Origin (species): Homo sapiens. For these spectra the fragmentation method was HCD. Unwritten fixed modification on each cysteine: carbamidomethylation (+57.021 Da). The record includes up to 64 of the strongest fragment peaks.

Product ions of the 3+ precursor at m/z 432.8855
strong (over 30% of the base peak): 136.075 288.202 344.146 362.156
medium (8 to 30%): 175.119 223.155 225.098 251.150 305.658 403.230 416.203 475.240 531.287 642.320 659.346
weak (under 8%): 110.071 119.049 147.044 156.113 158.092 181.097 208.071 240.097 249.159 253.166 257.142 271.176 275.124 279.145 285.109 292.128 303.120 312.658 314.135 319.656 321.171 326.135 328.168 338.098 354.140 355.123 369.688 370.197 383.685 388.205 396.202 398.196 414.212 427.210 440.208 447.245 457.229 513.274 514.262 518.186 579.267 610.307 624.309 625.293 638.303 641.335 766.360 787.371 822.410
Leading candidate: SHHIYQQDLR
Certainty: 0.99
Modifications: none; Precursor error: -1.9 ppm; Intensity explained: 82%; Bonds covered: 8 of 9; Source protein: RWD domain-containing protein 2A (RWDD2A, Q9UIY3); Position in protein: 162-171; Species: Homo sapiens; Measured neutral mass: 1295.635 Da; Stretches of unproven order: S1-H2
Fragment annotation: 110.071 = immonium H; 136.075 = immonium Y; 158.092 = y_1-NH3; 175.119 = y_1; 223.155 = int HI-CO; 225.098 = b_2; 251.150 = int HI; 257.142 = y_4-H2O²⁺; 271.176 = y_2-NH3; 275.124 = int HH; 288.202 = y_2; 292.128 = int YQ; 319.656 = b_5²⁺; 321.171 = y_5-H2O²⁺; 344.146 = b_3-H2O; 362.156 = b_3; 383.685 = b_6²⁺; 388.205 = int HHI; 403.230 = y_3; 414.212 = int HIY; 427.210 = precursor-NH3³⁺; 447.245 = a_4; 457.229 = b_4-H2O; 475.240 = b_4; 513.274 = y_4-H2O; 514.262 = y_4-NH3; 531.287 = y_4; 610.307 = a_5; 638.303 = b_5; 641.335 = y_5-H2O; 642.320 = y_5-NH3; 659.346 = y_5; 766.360 = b_6; 822.410 = y_6